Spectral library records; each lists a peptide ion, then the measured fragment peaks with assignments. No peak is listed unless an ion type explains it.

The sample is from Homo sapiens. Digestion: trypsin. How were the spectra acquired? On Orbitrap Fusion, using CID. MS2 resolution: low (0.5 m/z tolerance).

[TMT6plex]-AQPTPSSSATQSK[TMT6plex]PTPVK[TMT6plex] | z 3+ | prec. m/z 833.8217
301.13 = 10.3% "b1"; 376.20 = 22.6% "y1"; 429.19 = 36.0% "b2"; 572.30 = 25.3% "y3"; 607.88 = 11.6% "y7++"
757.96 = 8.8% "y10++"; 770.41 = 63.1% "y5"; 771.39 = 13.6% "y5 iso1"; 811.50 = 8.4% "b6"; 827.99 = 11.3% "precursor-H2O+++"
856.89 = 10.4% "b13-NH3++ or b13-H2O++"; 865.47 = 95.4% "b13++"; 937.09 = 50.5% "y14++"; 964.82 = 15.7% "b15++"; 1036.11 = 100.0% "y16++"
1062.56 = 35.9% "b17++"; 1100.10 = 8.6% "y17++"; 1285.62 = 9.8% "b11"
Probability: 99%